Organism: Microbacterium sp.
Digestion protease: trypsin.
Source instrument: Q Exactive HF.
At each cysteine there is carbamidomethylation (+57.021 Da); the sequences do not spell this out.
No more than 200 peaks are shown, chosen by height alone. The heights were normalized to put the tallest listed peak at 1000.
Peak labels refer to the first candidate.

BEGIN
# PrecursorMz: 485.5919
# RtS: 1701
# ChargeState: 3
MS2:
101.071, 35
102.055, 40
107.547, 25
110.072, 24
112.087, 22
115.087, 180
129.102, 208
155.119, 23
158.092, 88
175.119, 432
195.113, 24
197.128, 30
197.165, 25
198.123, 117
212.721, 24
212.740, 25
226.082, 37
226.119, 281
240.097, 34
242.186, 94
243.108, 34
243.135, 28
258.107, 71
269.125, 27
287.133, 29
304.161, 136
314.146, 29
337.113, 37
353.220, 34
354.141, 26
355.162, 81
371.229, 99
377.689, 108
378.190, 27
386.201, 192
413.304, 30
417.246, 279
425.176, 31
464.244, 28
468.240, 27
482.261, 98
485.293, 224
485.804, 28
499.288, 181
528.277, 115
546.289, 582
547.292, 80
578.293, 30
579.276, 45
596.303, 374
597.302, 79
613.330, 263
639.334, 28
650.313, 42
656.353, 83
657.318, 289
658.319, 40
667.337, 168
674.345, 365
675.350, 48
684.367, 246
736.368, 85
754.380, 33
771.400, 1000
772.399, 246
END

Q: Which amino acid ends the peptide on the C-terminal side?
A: Arginine, written R.

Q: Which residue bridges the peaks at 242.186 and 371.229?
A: The match is glutamate (E): gap 129.043, residue mass 129.043.

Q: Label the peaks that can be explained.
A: y6 771.400, y4 546.289, y1 175.119, b5-NH3 596.303, y5 674.345, y5-NH3 657.318, internal-PQ 226.119, y3 417.246, b5 613.330, b6 684.367, y6 M+1 772.399, y6(2+) 386.201, b4 499.288, b6-NH3 667.337, y2 304.161, internal-PQ-CO 198.123, y4-H2O 528.277, y6-NH3(2+) 377.689, b3 371.229, b4-NH3 482.261, b2 242.186, y1-NH3 158.092, internal-PQE 355.162, y4 M+1 547.292, b5-NH3 M+1 597.302, internal-EQ 258.107, y5 M+1 675.350, imm(E) 102.055, y5-NH3 M+1 658.319, imm(Q) 101.071, internal-EQ-H2O 240.097, internal-QN 243.108, b3-H2O 353.220, y6-NH3 754.380, internal-QNA 314.146, y2-NH3 287.133, internal-LE 243.135, y6-NH3(2+) M+1 378.190, imm(R-NH3) 112.087

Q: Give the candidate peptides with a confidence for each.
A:
1. KLEQNAPQELER, 0.99

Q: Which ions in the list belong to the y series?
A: y1, y2, y3, y4, y5 and y6.

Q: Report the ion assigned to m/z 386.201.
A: The m/z 386.201 peak is y6(2+), meaning the last 6 residues (PQELER), charge 2+.

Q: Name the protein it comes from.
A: TPM domain-containing protein (PWF71_10320, A0AAJ5V928, Microbacterium maritypicum), residues 317 to 328 (other genes whose proteins hold it: 2).

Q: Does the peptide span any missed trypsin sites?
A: It contains 1, located after K1.